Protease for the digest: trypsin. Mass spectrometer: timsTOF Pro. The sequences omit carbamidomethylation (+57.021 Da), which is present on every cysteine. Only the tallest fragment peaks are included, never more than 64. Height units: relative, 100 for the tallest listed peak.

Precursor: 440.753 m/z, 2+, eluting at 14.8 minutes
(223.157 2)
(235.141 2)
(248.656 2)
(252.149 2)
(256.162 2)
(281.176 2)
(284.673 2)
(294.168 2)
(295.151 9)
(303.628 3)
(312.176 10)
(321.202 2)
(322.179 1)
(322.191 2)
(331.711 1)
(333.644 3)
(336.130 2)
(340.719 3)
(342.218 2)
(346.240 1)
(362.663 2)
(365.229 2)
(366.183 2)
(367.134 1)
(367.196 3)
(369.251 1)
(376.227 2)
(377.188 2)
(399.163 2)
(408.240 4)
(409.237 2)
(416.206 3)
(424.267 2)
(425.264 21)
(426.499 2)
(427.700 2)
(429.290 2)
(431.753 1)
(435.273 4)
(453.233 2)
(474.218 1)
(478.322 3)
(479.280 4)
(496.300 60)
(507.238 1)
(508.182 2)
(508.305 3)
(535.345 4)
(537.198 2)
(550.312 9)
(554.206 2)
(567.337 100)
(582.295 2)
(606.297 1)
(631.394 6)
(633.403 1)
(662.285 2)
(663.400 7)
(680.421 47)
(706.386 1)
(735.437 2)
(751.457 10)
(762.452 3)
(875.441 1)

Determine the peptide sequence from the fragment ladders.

The precursor, m/z 440.753 with charge state 2+, has neutral mass 879.491 Da.

y series (read from the C-terminus; start 19.018, water plus a proton):
y2 312.176: +293.158 = tentatively H + R, order unknown
y3 425.264: +113.088 = L/I
y4 496.300: +71.036 = A
y5 567.337: +71.037 = A
y6 680.421: +113.084 = L/I
y7 751.457: +71.036 = A
Going from the last y ion to the whole peptide (MH+): 129.04 = E

The steps fix EALAAL(293.158 Da), where a mass stands for residues that they leave open. L = Leu or Ile.

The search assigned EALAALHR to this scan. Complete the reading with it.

Gap 293.158 -> HR (293.160)
Whole peptide: calculated 879.493 Da, measured 879.491.

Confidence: confident, 99%
Peak annotations: 312.176 [y2] | 425.264 [y3] | 496.300 [y4] | 248.656 [y4²⁺] | 567.337 [y5] | 680.421 [y6] | 340.719 [y6²⁺] | 751.457 [y7] | 376.227 [y7²⁺] | 706.386 [b7] | 294.168 [y2-H2O] | 295.151 [y2-NH3] | 408.240 [y3-NH3] | 479.280 [y4-NH3] | 550.312 [y5-NH3] | 663.400 [y6-NH3] | 367.196 [b4-H2O] | 431.753 [precursor-H2O²⁺] | 369.251 [int. LAAL]